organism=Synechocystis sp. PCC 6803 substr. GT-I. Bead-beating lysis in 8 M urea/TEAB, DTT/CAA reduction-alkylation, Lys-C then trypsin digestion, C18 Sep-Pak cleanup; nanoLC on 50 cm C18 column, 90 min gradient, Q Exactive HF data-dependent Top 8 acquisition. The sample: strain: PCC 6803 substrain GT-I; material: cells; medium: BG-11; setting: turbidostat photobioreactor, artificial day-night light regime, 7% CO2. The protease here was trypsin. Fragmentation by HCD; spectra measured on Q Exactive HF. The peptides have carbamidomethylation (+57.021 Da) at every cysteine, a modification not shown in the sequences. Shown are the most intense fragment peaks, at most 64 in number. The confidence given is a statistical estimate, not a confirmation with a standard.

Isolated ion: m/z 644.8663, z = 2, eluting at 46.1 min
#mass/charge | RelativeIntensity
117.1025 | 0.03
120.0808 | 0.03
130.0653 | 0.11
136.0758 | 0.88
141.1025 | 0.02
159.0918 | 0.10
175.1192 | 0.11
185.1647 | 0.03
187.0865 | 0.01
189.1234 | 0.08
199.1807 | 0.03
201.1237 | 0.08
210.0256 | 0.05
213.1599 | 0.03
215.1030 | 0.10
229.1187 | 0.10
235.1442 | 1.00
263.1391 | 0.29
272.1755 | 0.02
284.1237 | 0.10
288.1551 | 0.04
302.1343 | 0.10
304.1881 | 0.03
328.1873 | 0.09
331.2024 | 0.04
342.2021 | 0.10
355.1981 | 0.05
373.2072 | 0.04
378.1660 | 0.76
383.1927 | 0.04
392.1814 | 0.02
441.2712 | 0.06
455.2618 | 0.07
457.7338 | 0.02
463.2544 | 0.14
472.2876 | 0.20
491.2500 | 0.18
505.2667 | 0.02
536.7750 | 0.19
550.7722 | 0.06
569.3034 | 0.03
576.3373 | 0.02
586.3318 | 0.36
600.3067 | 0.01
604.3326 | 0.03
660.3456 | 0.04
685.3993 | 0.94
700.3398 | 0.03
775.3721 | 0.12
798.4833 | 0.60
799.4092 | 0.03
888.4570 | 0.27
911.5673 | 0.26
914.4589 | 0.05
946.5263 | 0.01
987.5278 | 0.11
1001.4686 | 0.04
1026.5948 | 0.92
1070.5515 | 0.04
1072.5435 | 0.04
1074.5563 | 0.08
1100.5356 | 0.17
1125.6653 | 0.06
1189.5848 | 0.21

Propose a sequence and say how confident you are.
YVDLIVNPTVR
P(correct): 99%

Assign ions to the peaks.
ion	m/z
y1+ +R	175.1192
y4+ +PTV	472.2876
y5+ +N	586.3318
y6+ +V	685.3993
y7+ +I	798.4833
y8+ +L	911.5673
y9+ +D	1026.5948
y10+ +V	1125.6653
b2+ +YV	263.1391
b3+ +D	378.1660
b4+ +L	491.2500
b5+ +I	604.3326
y4-NH3+	455.2618
y5-NH3+	569.3034
a2+	235.1442
a4+	463.2544
a5+	576.3373
internal IV-CO	185.1647
internal TV	201.1237
internal IV	213.1599
internal VD	215.1030
internal DL	229.1187
internal VDL	328.1873
internal DLI	342.2021
internal VDLI	441.2712
Imm-Y	136.0758